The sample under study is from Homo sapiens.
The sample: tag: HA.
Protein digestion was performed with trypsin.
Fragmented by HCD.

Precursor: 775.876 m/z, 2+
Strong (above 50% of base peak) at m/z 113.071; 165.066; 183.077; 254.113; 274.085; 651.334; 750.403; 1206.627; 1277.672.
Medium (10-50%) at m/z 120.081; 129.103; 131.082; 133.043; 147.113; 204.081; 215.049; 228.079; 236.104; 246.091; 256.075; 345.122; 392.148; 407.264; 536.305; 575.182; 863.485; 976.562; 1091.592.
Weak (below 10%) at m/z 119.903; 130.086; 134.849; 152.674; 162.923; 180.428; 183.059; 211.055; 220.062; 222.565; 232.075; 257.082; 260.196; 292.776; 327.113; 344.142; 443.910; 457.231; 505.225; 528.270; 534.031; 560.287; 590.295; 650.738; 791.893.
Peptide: (carb)-AC(cam)ANDLLVDEFLK
Certainty: 0.90
Lower-ranked matches: none in contention
Modifications: carbamylation on the N-terminus and carbamidomethylation on C2
Chemical formula: C67H107N17O23S
Calculated mass: 1549.7446 Da
Share of listed intensity explained: 31%
Cleavages seen: 9 of 12
Source protein: Mitogen-activated protein kinase kinase kinase 5 (MAP3K5, Q99683)
Measured neutral mass: 1549.737 Da
Residues the ladder does not order: A1-N4
Matched peaks: 147.113 (y1 +K); 260.196 (y2 +L); 407.264 (y3 +F); 536.305 (y4 +E); 651.334 (y5 +D); 750.403 (y6 +V); 863.485 (y7 +L); 976.562 (y8 +L); 1091.592 (y9 +D); 575.182 (b5); 129.103 (y1-H2O); 130.086 (y1-NH3); 344.142 (int. VDE); 457.231 (int. LVDE); 505.225 (int. DEFL); 120.081 (immonium F); 133.043 (immonium C(cam))